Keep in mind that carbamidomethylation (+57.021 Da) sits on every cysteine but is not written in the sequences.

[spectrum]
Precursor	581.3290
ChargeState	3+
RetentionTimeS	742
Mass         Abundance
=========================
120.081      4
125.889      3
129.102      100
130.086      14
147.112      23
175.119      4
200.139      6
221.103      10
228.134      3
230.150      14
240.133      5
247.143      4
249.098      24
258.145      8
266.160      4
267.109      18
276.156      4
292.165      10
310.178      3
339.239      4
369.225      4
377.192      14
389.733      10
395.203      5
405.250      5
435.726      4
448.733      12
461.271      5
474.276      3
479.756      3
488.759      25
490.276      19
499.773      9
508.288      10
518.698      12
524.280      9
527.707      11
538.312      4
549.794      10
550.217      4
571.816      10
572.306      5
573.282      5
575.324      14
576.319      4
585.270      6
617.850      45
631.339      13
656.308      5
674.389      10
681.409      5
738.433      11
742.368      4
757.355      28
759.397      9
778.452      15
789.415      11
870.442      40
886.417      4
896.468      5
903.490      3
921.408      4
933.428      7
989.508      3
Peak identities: y1 (147.112), y6 (631.339), y7 (759.397), y8²⁺ (448.733), y11²⁺ (617.850), y12²⁺ (674.389), y13²⁺ (738.433), y14³⁺ (538.312), b2 (267.109), b3 (395.203), b4 (508.288), y1-H2O (129.102), y1-NH3 (130.086), y7-NH3 (742.368), b2-H2O (249.098), b3-H2O (377.192), b4-H2O (490.276), parent-H2O³⁺ (575.324), KIP internal (339.239)
Peptide: EHKIPLKHQAGEQVK
Match confidence: confident
Next best: -
PTMs: none | Calculated monoisotopic mass: 1740.9635 Da | Bonds covered: 8 of 14 | Measured neutral mass: 1740.965 Da | Residues whose order the peaks leave open: P5-K7, A10-V14

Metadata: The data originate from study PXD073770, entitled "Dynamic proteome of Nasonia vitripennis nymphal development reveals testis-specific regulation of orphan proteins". Source species: Nasonia vitripennis. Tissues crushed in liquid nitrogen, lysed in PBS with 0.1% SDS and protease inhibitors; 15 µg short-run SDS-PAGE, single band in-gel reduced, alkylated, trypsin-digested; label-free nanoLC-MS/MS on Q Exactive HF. Proteins were proteolysed with trypsin. Instrument for these spectra: Q Exactive HF.